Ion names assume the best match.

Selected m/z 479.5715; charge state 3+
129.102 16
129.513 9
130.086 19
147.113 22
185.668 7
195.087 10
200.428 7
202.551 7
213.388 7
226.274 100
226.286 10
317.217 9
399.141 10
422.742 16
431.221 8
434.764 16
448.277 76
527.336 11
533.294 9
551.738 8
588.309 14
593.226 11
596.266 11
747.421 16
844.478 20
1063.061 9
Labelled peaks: 147.113 y1 +K, 317.217 y3 +AV, 533.294 y5 +SE, 747.421 y7 +TL, 844.478 y8 +P, 422.742 y8^2+, 588.309 y11^2+ +HGH, 399.141 b3 +TC[Carbamidomethyl]H, 593.226 b5 +GH, 596.266 b11^2+, 129.102 y1-18, 130.086 y1-17, 551.738 b10-18^2+
Peptide candidates:
1) TC[Carbamidomethyl]HGHPTLSEAVK 99%
Calculated monoisotopic mass: 1435.6878 Da | Intensity explained: 39% | Backbone bonds with an ion: 8 of 12 | From protein: Dihydrolipoyl dehydrogenase (CHLRE_18g749847v5, A8J1T4) | Protein positions: 476-488 | Measured neutral mass: 1435.693 Da | Stretches of unproven order: T1-C2, G4-H5, T7-L8, S9-E10

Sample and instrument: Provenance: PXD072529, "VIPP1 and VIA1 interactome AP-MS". Species in the dataset: Synechocystis sp. PCC 6803 and Chlamydomonas reinhardtii. Experimental condition: extract: co-immunoprecipitation eluate, in-gel trypsin digest. The peptides come from proteins digested with trypsin. Fragmentation | HCD.